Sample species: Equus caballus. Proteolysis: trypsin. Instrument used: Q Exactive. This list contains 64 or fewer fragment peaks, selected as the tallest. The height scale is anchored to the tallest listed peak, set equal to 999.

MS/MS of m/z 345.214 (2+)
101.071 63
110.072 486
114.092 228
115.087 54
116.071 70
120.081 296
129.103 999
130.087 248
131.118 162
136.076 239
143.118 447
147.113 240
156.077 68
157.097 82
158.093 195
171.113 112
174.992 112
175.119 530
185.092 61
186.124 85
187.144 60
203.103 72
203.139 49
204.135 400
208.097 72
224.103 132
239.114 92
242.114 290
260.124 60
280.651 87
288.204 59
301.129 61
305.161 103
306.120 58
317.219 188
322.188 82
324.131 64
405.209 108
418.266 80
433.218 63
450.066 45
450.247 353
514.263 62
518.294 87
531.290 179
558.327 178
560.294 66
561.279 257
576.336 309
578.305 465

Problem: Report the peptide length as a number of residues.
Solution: 7 residues.

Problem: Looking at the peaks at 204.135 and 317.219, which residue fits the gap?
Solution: Delta = 113.084; match: leucine or isoleucine (L/I) (residue mass 113.084).

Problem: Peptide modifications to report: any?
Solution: The answer is no.

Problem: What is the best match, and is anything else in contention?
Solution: LGTTLGK (99%)

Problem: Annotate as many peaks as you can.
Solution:
* 147.113 = y1
* 204.135 = y2
* 317.219 = y3
* 418.266 = y4
* 576.336 = y6
* 171.113 = b2
* 129.103 = y1-H2O
* 130.087 = y1-NH3
* 186.124 = y2-H2O
* 558.327 = y6-H2O
* 143.118 = a2
* 242.114 = internal GTT-H2O
* 260.124 = internal GTT